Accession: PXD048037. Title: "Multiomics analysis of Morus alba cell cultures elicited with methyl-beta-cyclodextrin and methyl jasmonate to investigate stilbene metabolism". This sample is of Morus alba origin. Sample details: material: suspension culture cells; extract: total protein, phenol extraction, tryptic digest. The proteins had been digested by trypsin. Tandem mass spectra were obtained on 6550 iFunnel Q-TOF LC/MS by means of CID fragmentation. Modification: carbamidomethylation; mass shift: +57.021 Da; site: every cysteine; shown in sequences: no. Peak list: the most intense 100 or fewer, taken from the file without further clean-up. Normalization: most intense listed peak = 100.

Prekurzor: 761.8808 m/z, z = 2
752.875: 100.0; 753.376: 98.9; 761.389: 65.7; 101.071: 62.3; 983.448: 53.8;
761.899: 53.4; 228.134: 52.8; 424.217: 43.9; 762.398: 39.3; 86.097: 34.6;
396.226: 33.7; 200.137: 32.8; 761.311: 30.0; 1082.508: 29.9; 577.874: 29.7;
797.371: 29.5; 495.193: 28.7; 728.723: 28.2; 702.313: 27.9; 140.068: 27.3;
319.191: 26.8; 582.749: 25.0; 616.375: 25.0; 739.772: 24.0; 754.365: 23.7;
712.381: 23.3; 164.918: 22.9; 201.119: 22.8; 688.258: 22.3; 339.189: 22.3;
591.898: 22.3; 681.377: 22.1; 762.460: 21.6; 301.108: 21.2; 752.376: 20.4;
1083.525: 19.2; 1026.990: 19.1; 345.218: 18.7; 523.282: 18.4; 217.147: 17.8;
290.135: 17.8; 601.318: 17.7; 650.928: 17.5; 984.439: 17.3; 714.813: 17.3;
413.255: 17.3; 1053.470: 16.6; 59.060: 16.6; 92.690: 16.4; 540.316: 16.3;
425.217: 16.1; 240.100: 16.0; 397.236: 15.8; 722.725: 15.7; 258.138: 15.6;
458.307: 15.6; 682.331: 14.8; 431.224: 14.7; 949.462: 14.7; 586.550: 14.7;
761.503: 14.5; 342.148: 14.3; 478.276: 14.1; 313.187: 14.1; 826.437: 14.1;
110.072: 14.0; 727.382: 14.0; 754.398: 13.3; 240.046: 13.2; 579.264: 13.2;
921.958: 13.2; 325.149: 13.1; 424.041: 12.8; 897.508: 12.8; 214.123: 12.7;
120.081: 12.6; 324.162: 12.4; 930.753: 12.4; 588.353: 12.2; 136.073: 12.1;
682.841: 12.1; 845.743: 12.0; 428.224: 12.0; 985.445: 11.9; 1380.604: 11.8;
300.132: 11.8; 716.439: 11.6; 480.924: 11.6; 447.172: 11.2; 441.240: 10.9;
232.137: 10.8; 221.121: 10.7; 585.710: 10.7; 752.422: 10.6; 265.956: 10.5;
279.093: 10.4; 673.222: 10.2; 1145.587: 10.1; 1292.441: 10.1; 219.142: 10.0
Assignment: QVNVVWDAYEATK (99%)
Chemical formula: C69H103N17O22
Theoretical neutral mass: 1521.7464 Da
Error: +0.5 ppm
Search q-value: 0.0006
From protein: UDP-glucose 6-dehydrogenase (L484_021004, W9R4P1)
Protein positions: 399-411
Order not shown by the fragments: Q1-V2, N3-V4, A8-E10, A11-K13
What each peak is: 319.191 -> y3; 682.331 -> y6; 797.371 -> y7; 983.448 -> y8; 1082.508 -> y9; 228.134 -> b2; 441.240 -> b4; 540.316 -> b5; 324.162 -> b3-H2O; 325.149 -> b3-NH3; 424.217 -> b4-NH3; 523.282 -> b5-NH3; 101.071 -> a1; 200.137 -> a2; 752.875 -> precursor-H2O(2+); 313.187 -> int. VNV; 136.073 -> Imm-Y; 425.217 -> b4-NH3 isotope; 753.376 -> precursor-H2O(2+) isotope